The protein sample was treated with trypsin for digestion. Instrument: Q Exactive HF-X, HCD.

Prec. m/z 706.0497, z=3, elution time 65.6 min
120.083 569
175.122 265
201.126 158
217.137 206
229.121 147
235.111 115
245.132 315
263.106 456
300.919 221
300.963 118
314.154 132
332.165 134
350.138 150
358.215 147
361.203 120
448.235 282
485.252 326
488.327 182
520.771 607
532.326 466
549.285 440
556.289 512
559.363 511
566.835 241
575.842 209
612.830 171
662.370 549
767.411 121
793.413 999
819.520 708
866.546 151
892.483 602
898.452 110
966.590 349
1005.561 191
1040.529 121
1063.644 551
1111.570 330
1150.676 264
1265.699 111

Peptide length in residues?
20 residues.

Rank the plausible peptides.
GGAPLKENMAAALVMLTSWR (confidence 99%)

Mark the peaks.
- y1, 175.122
- y2, 361.203
- y3, 448.235
- b10++, 485.252
- b11++, 520.771
- y4, 549.285
- b12++, 556.289
- b13++, 612.830
- y5, 662.370
- b8, 767.411
- y6, 793.413
- y7, 892.483
- b9, 898.452
- y8, 1005.561
- b11, 1040.529
- b12, 1111.570

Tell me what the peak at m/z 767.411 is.
What appears at m/z 767.411 is b8, namely the first 8 residues (GGAPLKEN), charge 1+.

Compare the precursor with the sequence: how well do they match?
With a calculated m/z of 706.0396, the error comes to +14.3 ppm.